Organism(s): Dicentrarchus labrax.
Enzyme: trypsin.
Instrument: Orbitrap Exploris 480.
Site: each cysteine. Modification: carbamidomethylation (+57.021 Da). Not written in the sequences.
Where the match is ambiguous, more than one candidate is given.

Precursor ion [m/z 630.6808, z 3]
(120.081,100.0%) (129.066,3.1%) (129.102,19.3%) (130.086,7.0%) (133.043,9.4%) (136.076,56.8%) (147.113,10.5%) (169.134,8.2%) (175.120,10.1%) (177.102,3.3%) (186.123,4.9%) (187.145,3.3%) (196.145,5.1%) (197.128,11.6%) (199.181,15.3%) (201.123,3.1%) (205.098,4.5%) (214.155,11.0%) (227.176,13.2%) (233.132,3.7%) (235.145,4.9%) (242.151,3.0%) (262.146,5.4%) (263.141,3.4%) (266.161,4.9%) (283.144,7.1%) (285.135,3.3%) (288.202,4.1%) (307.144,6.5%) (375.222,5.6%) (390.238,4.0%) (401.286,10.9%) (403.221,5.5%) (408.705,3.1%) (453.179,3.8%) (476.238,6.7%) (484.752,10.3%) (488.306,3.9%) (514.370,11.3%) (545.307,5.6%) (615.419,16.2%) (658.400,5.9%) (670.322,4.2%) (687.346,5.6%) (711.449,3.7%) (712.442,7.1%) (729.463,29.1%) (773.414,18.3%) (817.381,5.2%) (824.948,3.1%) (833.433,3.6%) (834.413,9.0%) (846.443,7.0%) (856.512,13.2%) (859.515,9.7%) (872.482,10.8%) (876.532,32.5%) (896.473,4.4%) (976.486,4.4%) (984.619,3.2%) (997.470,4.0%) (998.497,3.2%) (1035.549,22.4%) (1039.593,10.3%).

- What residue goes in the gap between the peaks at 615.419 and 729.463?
  A residue mass of 114.043, that of asparagine (N), matches the observed gap of 114.044.

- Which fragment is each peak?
  175.12 y1
288.20 y2
401.29 y3
514.37 y4
615.42 y5
729.46 y6
876.53 y7
1039.59 y8
824.95 y13^2
242.15 b2
711.45 y6-H2O
712.44 y6-NH3
859.52 y7-NH3
872.48 y14-H2O^2
687.35 b6-NH3
833.43 b7-H2O
834.41 b7-NH3
997.47 b8-NH3
214.16 a2
186.12 int(GK)
199.18 int(LL-CO)
227.18 int(LL)
120.08 F immonium
136.08 Y immonium

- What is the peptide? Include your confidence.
  QIGKYNFYFNTLLLR
Assignment confidence: secure, 99%

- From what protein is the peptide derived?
  EGF-like domain-containing protein (LOC127374539, A0A8C4H5Z3), residues 230 to 244.

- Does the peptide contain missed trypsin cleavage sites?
  1, on the C-terminal side of K4.